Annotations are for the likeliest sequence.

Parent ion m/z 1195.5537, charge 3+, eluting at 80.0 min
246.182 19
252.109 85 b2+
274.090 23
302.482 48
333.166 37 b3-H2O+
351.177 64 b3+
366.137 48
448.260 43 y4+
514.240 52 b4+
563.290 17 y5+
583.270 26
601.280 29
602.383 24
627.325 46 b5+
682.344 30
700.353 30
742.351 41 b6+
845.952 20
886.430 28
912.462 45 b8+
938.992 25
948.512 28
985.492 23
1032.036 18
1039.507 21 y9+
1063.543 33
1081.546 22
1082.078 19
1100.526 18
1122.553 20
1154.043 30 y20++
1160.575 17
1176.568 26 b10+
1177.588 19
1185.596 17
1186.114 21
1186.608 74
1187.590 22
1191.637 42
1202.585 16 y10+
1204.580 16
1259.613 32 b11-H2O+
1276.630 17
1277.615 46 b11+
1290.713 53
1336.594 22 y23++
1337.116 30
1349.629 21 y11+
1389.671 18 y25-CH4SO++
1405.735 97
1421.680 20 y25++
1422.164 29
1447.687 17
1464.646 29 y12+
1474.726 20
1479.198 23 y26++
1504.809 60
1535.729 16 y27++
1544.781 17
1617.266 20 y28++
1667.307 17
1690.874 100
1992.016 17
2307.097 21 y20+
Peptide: HNVYIN[Deamidated]GITYTPVSSTNEKDM[Oxidation]YSFLEDMGLK selected as M+1
Est. probability: 0.80
Other possibilities: HNVYIN[Deamidated]GITYTPVSSTN[Deamidated]EKDM[Oxidation]YSFLEDMGLK (confidence 0.10)
Deamidation and a 13C precursor both add about 1 Da.
From protein: Alpha-2-macroglobulin (A2M, P01023); Taxon: Homo sapiens; Measured neutral mass: 3583.639 Da (M+1 peak)

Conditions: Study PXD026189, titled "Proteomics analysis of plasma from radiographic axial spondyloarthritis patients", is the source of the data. Origin (species): Homo sapiens. Sample details: material: depleted plasma; treatment: adalimumab; clinical group: axial spondyloarthritis, responder. Protease: trypsin. Measured on Q Exactive HF.